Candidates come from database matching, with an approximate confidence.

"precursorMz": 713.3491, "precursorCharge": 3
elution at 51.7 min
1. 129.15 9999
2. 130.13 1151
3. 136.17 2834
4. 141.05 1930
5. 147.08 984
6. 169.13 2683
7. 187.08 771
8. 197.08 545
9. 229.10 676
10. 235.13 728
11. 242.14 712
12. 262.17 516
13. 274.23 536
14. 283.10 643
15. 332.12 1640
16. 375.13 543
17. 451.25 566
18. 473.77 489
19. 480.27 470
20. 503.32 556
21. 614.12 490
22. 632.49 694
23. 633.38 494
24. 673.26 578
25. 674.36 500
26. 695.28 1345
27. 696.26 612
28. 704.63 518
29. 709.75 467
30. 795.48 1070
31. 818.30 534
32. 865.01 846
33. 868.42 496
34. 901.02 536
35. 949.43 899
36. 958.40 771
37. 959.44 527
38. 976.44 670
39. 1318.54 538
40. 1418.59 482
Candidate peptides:
- IKPAYFTDDEYYEKLDK: near certain
Modified residues: none | Chemical formula: C100H144N20O32 | Calculated monoisotopic mass: 2137.0256 Da | Bonds covered: 10 of 16 | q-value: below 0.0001 | Measured neutral mass: 2137.025 Da | Order not shown by the fragments: I1-K2, P3-A4, Y5-F6, T7-E10
Peak annotations: 147.08 (y(1)) | 262.17 (y(2)) | 375.13 (y(3)) | 503.32 (y(4)) | 632.49 (y(5)) | 795.48 (y(6)) | 958.40 (y(7)) | 1418.59 (y(11)) | 709.75 (y(11)^2+) | 473.77 (y(11)^3+) | 865.01 (y(13)^2+) | 949.43 (y(15)^2+) | 242.14 (b(2)) | 818.30 (b(13)^2+) | 129.15 (y(1)-18) | 136.17 (imm Y) | 959.44 (y(7) 13C)

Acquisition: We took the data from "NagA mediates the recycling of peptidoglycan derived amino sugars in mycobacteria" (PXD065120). The sample comes from Mycolicibacterium smegmatis. The digestion used trypsin. Tandem mass spectra were obtained on Orbitrap Fusion. Fragment m/z values are accurate only to about 0.5.